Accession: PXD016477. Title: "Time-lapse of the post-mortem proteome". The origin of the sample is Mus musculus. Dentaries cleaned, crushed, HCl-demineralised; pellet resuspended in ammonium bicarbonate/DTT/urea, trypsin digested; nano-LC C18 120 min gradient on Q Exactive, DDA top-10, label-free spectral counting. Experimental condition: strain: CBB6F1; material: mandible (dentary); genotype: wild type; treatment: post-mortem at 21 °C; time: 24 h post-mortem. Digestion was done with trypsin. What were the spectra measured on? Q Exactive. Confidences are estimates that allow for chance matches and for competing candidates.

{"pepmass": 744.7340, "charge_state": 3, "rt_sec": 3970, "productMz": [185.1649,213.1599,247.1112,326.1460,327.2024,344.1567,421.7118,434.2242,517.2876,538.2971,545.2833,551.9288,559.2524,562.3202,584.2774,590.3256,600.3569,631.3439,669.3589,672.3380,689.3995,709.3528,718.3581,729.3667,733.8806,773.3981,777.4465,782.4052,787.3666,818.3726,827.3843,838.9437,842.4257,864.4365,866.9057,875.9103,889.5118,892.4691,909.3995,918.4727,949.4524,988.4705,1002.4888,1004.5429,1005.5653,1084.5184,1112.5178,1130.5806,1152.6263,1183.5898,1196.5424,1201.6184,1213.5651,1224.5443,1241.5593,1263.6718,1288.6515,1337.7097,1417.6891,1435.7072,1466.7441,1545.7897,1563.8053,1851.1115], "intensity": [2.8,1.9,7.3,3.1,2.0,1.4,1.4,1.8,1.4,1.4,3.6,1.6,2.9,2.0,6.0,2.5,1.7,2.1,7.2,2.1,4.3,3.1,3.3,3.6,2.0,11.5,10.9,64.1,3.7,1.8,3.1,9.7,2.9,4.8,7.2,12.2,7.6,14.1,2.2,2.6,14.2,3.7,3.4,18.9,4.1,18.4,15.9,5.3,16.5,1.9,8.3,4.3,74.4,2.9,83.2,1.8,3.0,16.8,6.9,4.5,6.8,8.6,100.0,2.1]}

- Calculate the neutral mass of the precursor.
  2231.180 Da [(m/z − 1.00728) × 3].

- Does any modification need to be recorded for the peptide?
  None to report.

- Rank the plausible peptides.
  VLNASAIPEGQFIDSKKASEK, 99%

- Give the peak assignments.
  y4 434.2242
y5 +K 562.3202
y7 +SK 777.4465
y8 +D 892.4691
y9 +I 1005.5653
y10 +F 1152.6263
y12 +GQ 1337.7097
y12++ 669.3589
y13 +E 1466.7441
y13++ 733.8806
y14 +P 1563.8053
y14++ 782.4052
y15++ +I 838.9437
b2 +VL 213.1599
b3 +N 327.2024
y11-NH3 1263.6718
y14-H2O 1545.7897
y14-H2O++ 773.3981
b6-H2O 538.2971
a2 185.1649
internal NASA 344.1567
internal PEGQF 559.2524
internal PEGQFI 672.3380

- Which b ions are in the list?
  b2 and b3.